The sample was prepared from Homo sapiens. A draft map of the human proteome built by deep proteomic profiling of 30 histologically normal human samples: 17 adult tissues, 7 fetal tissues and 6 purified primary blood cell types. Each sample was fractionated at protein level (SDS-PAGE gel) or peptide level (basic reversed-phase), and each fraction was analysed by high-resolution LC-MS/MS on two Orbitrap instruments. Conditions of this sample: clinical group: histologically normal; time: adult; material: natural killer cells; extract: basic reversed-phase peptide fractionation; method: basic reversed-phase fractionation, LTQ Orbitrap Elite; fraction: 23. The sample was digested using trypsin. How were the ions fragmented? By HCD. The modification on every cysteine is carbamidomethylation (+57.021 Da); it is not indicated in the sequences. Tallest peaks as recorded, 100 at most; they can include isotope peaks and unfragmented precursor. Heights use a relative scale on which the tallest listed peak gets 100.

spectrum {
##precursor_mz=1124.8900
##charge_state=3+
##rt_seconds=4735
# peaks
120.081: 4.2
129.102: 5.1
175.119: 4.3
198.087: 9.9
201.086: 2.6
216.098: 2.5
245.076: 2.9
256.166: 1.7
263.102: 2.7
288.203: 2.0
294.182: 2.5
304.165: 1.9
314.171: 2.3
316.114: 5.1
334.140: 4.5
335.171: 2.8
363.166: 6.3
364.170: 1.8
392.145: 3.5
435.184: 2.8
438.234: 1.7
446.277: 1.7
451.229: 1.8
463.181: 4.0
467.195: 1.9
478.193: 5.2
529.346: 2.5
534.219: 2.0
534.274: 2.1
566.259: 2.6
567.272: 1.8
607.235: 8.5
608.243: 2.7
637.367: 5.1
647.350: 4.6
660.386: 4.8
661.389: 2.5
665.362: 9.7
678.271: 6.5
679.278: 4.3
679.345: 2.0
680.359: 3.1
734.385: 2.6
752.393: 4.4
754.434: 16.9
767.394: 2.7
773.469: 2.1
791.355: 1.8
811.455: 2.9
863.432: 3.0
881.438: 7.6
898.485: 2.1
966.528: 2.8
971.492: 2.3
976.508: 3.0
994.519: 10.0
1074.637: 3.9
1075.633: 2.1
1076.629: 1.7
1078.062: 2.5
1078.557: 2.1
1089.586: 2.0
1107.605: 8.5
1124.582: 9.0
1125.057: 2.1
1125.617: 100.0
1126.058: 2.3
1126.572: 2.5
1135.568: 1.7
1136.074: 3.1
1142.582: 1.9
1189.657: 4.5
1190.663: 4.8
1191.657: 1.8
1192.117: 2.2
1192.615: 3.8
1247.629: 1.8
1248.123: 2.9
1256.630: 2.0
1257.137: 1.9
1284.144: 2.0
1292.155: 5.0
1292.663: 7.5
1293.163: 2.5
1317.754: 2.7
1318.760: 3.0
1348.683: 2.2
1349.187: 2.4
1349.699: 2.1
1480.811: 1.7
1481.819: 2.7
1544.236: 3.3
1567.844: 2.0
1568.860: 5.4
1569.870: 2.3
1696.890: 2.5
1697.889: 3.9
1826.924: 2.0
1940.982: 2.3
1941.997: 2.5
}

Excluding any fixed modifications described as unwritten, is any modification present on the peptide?
Yes, report carbamylation on the N-terminus.

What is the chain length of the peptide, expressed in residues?
Residues: 29.

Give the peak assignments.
{"175.119": "y1 +R", "288.203": "y2 +L", "529.346": "y4 +QL", "660.386": "y5 +M", "773.469": "y6 +I", "1074.637": "y9 +STL", "1189.657": "y10 +D", "1317.754": "y11 +K", "1480.811": "y12 +Y", "1567.844": "y13 +S", "1696.890": "y14 +E", "216.098": "b2 +[Carbamyl]-TA", "363.166": "b3 +F", "478.193": "b4 +D", "607.235": "b5 +E", "678.271": "b6 +A", "791.355": "b7 +I", "1247.629": "y21-17^2", "198.087": "b2-18", "335.171": "a3", "256.166": "internal AIA", "314.171": "internal EAI", "316.114": "internal DEA", "334.140": "internal AFD", "392.145": "internal FDE", "463.181": "internal AFDE", "120.081": "F immonium", "364.170": "b3 isotope", "608.243": "b5 isotope", "661.389": "y5 isotope", "679.278": "b6 isotope", "1075.633": "y9 isotope", "1076.629": "y9 2nd isotope", "1190.663": "y10 isotope", "1191.657": "y10 2nd isotope", "1248.123": "y21-17^2 isotope", "1318.760": "y11 isotope", "1481.819": "y12 isotope", "1697.889": "y14 isotope"}

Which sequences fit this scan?
[Carbamyl]-TAFDEAIAELDTLNEESYKDSTLIMQLLR
P(correct): 0.99

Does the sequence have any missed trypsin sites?
Cleavage was missed after K19, for a total of 1.

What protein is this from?
14-3-3 protein beta/alpha (YWHAB, P31946), residues 196 to 224.

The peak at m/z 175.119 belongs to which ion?
The m/z 175.119 peak is y1, meaning the last residue (R), charge 1+.